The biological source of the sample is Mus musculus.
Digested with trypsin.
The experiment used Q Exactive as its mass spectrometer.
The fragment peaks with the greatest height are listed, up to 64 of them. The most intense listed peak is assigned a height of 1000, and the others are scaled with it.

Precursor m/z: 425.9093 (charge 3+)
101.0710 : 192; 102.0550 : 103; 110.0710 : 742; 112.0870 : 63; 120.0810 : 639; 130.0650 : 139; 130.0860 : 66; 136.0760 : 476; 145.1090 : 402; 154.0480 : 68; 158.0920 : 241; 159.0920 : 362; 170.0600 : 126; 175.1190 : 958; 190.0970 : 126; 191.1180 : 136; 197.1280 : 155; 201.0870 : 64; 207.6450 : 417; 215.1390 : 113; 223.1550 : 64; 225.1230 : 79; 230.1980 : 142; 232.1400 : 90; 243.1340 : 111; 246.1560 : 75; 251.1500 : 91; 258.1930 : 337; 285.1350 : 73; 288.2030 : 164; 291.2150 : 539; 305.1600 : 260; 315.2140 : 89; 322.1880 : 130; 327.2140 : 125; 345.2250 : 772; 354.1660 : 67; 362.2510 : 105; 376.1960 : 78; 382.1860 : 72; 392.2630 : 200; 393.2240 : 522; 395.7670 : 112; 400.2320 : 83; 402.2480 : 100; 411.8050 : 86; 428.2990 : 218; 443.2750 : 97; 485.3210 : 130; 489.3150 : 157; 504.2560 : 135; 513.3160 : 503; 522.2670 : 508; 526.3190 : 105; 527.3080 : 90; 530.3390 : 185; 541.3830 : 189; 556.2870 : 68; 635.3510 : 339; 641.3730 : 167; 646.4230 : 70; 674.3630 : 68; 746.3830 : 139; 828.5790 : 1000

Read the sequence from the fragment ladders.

With m/z 425.9093 and charge 3+, the precursor has a neutral mass of 1274.706 Da.

y series, reading in from the C-terminus, initial value water plus a proton (19.018):
y1 175.1190: +156.1012 = R
y2 322.1880: +147.0690 = F
y3 393.2240: +71.0360 = A
y4 522.2670: +129.0430 = E
y5 635.3510: +113.0840 = L/I
The gap from the last y ion to the whole peptide (MH+) is 640.36, which corresponds to an unresolved gap

b series, read from the N-terminus, starting from a proton (1.007):
b1 258.1930: +257.1857 = L/I with the terminal +144.10
b2 345.2250: +87.0320 = S
b4 513.3160: +168.0910 = possibly A + P
b5 641.3730: +128.0570 = Q

Together the steps give [iTRAQ4plex]-LS<168.0910>QLEAFR, with each open stretch written as its mass. L stands for leucine or isoleucine, which have the same mass.

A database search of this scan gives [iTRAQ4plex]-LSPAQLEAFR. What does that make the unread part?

The gap of 168.0910 is PA, calculated 168.090.
Peptide mass: 1274.710 Da (calculated).

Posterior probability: 99%
Assigned peaks: 175.1190 -> y(1); 322.1880 -> y(2); 393.2240 -> y(3); 522.2670 -> y(4); 635.3510 -> y(5); 258.1930 -> b(1); 345.2250 -> b(2); 513.3160 -> b(4); 641.3730 -> b(5); 158.0920 -> y(1)-NH3; 305.1600 -> y(2)-NH3; 376.1960 -> y(3)-NH3; 504.2560 -> y(4)-H2O; 746.3830 -> y(6)-NH3; 327.2140 -> b(2)-H2O; 230.1980 -> a(1); 485.3210 -> a(4); 201.0870 -> internal-EA; 215.1390 -> internal-LE-CO; 225.1230 -> internal-LE-H2O; 243.1340 -> internal-LE; 101.0710 -> imm(Q); 102.0550 -> imm(E); 112.0870 -> imm(R-NH3); 120.0810 -> imm(F); 145.1090 -> cleaved tag